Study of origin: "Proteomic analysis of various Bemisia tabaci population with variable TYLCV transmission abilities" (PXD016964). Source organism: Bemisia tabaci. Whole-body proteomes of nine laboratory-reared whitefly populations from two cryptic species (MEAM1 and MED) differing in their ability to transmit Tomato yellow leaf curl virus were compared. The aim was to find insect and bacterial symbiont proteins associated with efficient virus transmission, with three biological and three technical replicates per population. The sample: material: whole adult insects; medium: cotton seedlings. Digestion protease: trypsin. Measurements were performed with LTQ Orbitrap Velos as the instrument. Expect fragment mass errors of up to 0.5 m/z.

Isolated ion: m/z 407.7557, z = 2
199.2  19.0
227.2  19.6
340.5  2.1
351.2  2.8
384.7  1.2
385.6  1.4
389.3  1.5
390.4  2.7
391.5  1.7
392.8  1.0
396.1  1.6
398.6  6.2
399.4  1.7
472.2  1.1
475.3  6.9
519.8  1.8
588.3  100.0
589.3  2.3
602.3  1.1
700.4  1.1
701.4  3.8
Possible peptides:
- LLLEQAK	fairly confident
Theoretical neutral mass: 813.4960 Da
Precursor mass error: +1.0 ppm
Protein match: Haloacid dehalogenase-like hydrolase domain-containing 5 (BEMITA_LOCUS2986, A0A9P0A0B6)
Fragment annotation: a2+ = 199.2, b2+ = 227.2, b3+ = 340.5, y6++ = 351.2, y4+ = 475.3, y5+ = 588.3, y5+ isotope = 589.3, y6+ = 701.4